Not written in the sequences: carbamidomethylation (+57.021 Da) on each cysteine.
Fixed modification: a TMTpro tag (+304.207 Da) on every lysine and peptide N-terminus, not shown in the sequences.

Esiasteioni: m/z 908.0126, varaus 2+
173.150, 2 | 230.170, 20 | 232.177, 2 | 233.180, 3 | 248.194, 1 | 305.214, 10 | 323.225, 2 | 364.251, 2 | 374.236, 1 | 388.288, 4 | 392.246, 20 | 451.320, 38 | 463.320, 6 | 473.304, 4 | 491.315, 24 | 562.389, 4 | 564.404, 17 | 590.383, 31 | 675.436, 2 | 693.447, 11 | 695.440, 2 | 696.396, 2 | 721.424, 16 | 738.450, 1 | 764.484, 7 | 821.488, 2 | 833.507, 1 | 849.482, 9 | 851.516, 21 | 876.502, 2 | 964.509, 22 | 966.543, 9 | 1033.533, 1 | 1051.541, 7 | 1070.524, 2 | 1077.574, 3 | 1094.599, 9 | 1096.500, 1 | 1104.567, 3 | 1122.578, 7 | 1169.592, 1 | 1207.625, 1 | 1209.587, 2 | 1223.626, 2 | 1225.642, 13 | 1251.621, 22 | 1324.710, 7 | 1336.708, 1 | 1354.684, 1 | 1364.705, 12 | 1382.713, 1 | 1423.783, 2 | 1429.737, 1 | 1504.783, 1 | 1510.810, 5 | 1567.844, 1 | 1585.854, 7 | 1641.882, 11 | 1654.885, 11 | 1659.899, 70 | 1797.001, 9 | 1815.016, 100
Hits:
1) SVVMQDSAEIK [high, 99%]
Modified residues: only the fixed ones; Chemical formula: C66[13C]14H137N15[15N]4O25S; Theoretical neutral mass: 1814.0105 Da; Precursor mass error: +0.1 ppm; Taxon: Python bivittatus; Order not shown by the fragments: none
Peak labels:
ion	m/z
tag ion	305.214
a1	364.251
b1	392.246
y1	451.320
a2	463.320
b2-H2O	473.304
b2	491.315
a3	562.389
y2	564.404
b3	590.383
y3-H2O	675.436
y3	693.447
b4	721.424
y4	764.484
a5	821.488
y5-H2O	833.507
b5	849.482
y5	851.516
b6	964.509
y6	966.543
b7-H2O	1033.533
b7	1051.541
y7-NH3	1077.574
y7	1094.599
b8-H2O	1104.567
b8	1122.578
y8-H2O	1207.625
a9	1223.626
y8	1225.642
b9	1251.621
y9	1324.710
a10	1336.708
b10	1364.705
y10	1423.783
precursor	1815.016

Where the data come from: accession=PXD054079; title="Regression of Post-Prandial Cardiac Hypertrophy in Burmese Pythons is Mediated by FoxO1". Material from Python bivittatus was analysed. Sample details: material: heart ventricle tissue; mixed: pooled feeding timepoints (TMT multiplex). Digested with trypsin. Acquisition instrument: Q Exactive HF-X. Fragment m/z values are singly charged equivalents where a charge could be assigned, and as recorded otherwise.